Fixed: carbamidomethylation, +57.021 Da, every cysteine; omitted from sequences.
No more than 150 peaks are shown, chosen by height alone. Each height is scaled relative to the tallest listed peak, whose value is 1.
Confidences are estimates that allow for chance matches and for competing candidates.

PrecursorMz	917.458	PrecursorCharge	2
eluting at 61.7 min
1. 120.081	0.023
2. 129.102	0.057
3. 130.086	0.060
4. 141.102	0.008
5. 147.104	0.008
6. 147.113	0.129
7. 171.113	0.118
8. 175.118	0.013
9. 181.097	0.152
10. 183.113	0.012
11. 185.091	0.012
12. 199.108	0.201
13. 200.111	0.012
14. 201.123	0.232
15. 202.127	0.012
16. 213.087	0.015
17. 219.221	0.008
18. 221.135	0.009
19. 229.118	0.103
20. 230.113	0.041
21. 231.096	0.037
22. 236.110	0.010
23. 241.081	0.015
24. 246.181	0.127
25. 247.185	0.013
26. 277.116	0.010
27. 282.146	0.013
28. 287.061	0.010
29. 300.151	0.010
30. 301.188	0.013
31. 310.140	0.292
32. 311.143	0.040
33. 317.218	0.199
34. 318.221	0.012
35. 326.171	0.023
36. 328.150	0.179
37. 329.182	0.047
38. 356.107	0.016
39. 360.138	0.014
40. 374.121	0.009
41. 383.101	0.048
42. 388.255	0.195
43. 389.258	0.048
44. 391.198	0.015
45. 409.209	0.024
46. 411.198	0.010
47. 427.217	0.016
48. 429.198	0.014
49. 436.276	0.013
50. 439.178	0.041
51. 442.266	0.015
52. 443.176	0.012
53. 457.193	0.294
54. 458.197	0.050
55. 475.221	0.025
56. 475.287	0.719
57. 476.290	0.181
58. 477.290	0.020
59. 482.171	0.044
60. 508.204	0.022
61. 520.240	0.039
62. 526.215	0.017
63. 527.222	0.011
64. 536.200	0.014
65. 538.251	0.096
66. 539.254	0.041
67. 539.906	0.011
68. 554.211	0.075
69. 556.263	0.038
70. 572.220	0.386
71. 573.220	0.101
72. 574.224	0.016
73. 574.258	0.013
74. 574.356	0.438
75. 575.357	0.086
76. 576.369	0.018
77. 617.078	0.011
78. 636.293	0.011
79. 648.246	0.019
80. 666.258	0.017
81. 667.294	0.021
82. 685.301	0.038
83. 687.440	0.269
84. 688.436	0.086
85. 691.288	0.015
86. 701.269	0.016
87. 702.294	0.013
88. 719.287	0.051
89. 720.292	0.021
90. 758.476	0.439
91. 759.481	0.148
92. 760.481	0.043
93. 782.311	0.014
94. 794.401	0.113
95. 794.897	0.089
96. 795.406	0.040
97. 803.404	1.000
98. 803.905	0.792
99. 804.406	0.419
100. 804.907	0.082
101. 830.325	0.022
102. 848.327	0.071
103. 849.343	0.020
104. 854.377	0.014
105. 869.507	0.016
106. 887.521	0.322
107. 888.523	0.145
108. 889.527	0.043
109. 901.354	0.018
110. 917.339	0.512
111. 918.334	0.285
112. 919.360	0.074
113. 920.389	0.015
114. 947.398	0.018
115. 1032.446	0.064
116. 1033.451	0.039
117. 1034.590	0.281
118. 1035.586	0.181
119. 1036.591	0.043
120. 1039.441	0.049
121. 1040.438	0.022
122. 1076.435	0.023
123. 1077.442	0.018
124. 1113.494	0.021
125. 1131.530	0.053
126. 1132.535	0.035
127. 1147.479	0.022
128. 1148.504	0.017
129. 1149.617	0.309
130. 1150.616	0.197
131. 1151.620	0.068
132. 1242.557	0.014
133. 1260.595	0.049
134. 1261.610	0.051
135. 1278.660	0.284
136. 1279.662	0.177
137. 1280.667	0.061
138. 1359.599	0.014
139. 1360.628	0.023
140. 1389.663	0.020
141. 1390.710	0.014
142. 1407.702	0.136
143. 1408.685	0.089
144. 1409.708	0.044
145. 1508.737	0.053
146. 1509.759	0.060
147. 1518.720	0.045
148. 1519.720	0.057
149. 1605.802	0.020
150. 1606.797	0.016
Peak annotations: 120.08: immonium F, 129.10: y1-18, 130.09: y1-17, 147.11: y1, 171.11: int AV, 181.10: int PT-18, 199.11: int PT, 200.11: int PT iso1, 201.12: a2, 202.13: a2 iso1, 213.09: int TE-18, 229.12: b2, 230.11: int SAA, 231.10: int TE, 246.18: y2, 247.19: y2 iso1, 277.12: int FE, 310.14: int PTE-18, 311.14: int PTE-18 iso1, 317.22: y3, 318.22: y3 iso1, 326.17: b3, 328.15: int PTE, 329.18: int VSAA, 356.11: int EED-18, 360.14: int TEE, 374.12: int EED, 388.26: y4, 389.26: y4 iso1, 409.21: b4-18, 427.22: b4, 457.19: int PTEE, 458.20: int PTEE iso1, 475.29: y5, 476.29: y5 iso1, 477.29: y5 iso2, 538.25: b5-18, 539.25: b5-18 iso1, 556.26: b5, 572.22: int PTEED, 573.22: int PTEED iso1, 574.22: int PTEED iso2, 574.36: y6, 575.36: y6 iso1, 667.29: b6-18, 685.30: b6, 687.44: y7, 719.29: int PTEEDF, 720.29: int PTEEDF iso1, 758.48: y8, 759.48: y8 iso1, 760.48: y8 iso2, 794.40: y15-18(2+), 794.90: y15-18(2+) iso1, 795.41: y15-18(2+) iso2, 803.40: y15(2+), 803.91: y15(2+) iso1, 804.41: y15(2+) iso2, 804.91: y15(2+) iso3, 869.51: y9-18, 887.52: y9, 888.52: y9 iso1, 889.53: y9 iso2, 947.40: b8, 1034.59: y10, 1035.59: y10 iso1, 1036.59: y10 iso2, 1076.44: b9, 1077.44: b9 iso1, 1147.48: b10, 1149.62: y11, 1150.62: y11 iso1, 1151.62: y11 iso2, 1242.56: b11-18, 1278.66: y12, 1279.66: y12 iso1, 1280.67: y12 iso2, 1407.70: y13, 1508.74: y14, 1605.80: y15, 1606.80: y15 iso1
Match: DLPTEEDFEALVSAAVK
Assignment confidence: near certain, 99%
Chemical formula: C81H128N18O30
Monoisotopic mass: 1832.9044 Da
From protein: DNA-binding protein SMUBP-2 (IGHMBP2, P38935)
Location: 876-892

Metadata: Biological source: Homo sapiens. The spectra were recorded with HCD fragmentation.